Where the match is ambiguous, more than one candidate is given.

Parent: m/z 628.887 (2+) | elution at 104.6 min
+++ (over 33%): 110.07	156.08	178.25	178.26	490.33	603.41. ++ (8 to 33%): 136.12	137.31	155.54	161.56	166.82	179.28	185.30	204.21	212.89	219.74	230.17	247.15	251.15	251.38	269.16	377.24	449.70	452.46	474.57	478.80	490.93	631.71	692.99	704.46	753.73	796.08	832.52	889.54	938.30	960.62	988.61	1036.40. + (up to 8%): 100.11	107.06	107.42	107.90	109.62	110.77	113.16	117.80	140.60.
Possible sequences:
#1 [+229.1629]-FLLTQGVLH | 99%
Elemental formula: C57[13C]4H98N13[15N]O14 | Explained intensity: 48% | Bonds covered: 8 of 8 | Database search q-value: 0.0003 | Termini: one end was not made by the enzyme
Peaks accounted for: 156.08 y1; 110.07 immonium H; 603.41 b3; 490.33 b2; 889.54 b6; 230.17 whole tag; 704.46 b4; 988.61 b7; 377.24 b1; 251.15 y2-H2O; 960.62 a7; 832.52 b5; 269.16 y2

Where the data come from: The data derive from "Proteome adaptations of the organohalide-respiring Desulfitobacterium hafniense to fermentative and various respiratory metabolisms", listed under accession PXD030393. The sample under study is from Desulfitobacterium hafniense DCB-2. Sample conditions: strain: DCB-2; material: cells; extract: OFF-Gel peptide fraction; fraction: 10. Proteolysis: trypsin. Instrument used: Orbitrap Fusion Lumos. Fragmentation used: HCD.